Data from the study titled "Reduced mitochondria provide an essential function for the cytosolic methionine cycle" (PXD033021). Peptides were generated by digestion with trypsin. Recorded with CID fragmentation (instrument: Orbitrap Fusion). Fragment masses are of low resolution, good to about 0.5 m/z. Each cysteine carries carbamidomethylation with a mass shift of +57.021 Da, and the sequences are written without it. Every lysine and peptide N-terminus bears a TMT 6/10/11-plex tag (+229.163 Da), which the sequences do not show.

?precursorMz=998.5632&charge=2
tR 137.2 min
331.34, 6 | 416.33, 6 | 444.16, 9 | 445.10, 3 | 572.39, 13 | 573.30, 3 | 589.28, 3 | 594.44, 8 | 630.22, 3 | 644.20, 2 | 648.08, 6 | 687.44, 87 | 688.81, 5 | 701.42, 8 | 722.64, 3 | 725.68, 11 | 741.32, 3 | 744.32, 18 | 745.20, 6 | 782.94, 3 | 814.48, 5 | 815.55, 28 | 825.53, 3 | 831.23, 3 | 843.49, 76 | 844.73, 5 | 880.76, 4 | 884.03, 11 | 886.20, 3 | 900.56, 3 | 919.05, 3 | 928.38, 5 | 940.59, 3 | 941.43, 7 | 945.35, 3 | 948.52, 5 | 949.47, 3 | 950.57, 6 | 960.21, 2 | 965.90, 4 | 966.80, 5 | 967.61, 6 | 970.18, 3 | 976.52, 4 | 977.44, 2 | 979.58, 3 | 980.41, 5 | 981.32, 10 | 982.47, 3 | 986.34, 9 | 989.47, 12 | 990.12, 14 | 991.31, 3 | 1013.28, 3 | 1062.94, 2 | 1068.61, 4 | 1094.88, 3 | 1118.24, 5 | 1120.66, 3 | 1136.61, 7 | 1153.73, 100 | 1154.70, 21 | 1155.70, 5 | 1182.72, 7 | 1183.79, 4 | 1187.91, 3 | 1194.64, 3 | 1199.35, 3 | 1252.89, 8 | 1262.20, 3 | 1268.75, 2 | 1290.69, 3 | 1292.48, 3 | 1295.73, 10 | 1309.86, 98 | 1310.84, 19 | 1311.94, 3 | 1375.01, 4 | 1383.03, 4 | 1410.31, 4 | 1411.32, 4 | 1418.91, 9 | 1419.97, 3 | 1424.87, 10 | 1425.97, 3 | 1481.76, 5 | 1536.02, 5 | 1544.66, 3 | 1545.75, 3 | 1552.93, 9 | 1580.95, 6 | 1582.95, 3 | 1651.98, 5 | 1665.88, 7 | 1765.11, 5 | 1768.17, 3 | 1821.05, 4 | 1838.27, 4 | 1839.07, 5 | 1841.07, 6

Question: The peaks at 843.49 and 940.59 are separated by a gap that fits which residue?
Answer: For a gap of 97.10, the match is proline (P), with residue mass 97.05.

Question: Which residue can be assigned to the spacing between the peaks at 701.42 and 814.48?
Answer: A gap of 113.06 fits leucine or isoleucine (L/I), residue mass 113.08.

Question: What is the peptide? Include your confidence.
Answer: TLQDGVPQNLWVALGR - 99%

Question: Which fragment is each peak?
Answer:
701.42 → y6
814.48 → y7
1153.73 → y10
1252.89 → y11
1309.86 → y12
1424.87 → y13
1552.93 → y14
1665.88 → y15
331.34 → b1
444.16 → b2
572.39 → b3
687.44 → b4
744.32 → b5
843.49 → b6
940.59 → b7
1068.61 → b8
1182.72 → b9
1295.73 → b10
1481.76 → b11
1580.95 → b12
1651.98 → b13
1765.11 → b14
1136.61 → y10-NH3
825.53 → b6-H2O
815.55 → a6
989.47 → precursor-H2O²⁺
445.10 → b2 iso1
573.30 → b3 iso1
745.20 → b5 iso1
1154.70 → y10 iso1
1183.79 → b9 iso1
1310.84 → y12 iso1
1425.97 → y13 iso1

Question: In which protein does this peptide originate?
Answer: ADP-ribosylation factor GTPase-activating protein AGD12 (PAPYR_6148, A0ABQ8UG11), residues 250 to 265.

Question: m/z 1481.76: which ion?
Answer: m/z 1481.76 = b11; the first 11 residues (TLQDGVPQNLW), charge 1+.